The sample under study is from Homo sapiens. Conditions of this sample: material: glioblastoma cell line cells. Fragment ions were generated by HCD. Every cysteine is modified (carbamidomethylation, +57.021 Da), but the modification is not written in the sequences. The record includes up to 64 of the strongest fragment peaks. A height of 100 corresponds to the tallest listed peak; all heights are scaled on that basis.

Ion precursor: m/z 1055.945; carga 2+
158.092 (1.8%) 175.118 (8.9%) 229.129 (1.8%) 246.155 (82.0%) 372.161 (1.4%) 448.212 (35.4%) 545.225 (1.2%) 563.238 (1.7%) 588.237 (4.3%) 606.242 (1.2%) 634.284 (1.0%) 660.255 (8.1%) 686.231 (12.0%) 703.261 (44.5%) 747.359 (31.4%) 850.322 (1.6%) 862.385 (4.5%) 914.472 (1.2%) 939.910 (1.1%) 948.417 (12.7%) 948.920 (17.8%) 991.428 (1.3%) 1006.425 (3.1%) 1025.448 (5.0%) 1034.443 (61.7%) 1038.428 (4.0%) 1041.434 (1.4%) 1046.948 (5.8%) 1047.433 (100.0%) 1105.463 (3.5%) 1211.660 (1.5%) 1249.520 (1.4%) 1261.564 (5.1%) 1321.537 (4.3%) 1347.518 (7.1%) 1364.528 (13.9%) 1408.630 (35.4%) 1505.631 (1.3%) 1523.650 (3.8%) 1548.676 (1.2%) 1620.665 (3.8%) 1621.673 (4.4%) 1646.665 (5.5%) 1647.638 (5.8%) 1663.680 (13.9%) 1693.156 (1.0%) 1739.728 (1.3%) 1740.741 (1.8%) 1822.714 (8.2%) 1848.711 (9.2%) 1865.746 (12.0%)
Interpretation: [Carbamyl]-GDRSEDFGVNEDLADSDAR
Reliability: confident, 99%
Formula: C83H127N27O38
Theoretical neutral mass: 2109.8835 Da
Bond coverage: 14 of 18
From protein: Annexin A1 (ANXA1, P04083)
Residues: 186-204
Organism: Homo sapiens
Precursor neutral mass: 2109.875 Da
Peaks accounted for: prec-NH3++ at 1047.43 | y2 at 246.16 | b6 at 703.26 | y13 at 1408.63 | y4 at 448.21 | y7 at 747.36 | y17++ isotope at 948.92 | b15 at 1663.68 | b12 at 1364.53 | y17++ at 948.42 | b6-NH3 at 686.23 | b17 at 1865.75 | b17-NH3 at 1848.71 | y1 at 175.12 | b12-NH3 at 1347.52 | prec-H2O++ at 1046.95 | b15-NH3 at 1646.67 | y12 at 1261.56 | y8 at 862.39 | b5 at 588.24 | y14 at 1523.65 | y10 at 1105.46 | b9 at 1006.43 | y2-NH3 at 229.13 | y16 isotope at 1740.74 | y1-NH3 at 158.09 | y5 at 563.24 | b7 at 850.32 | b3 at 372.16 | y9 at 991.43 | y16 at 1739.73 | y14-H2O at 1505.63 | y5-H2O at 545.23 | y17-NH3++ at 939.91 | y6 at 634.28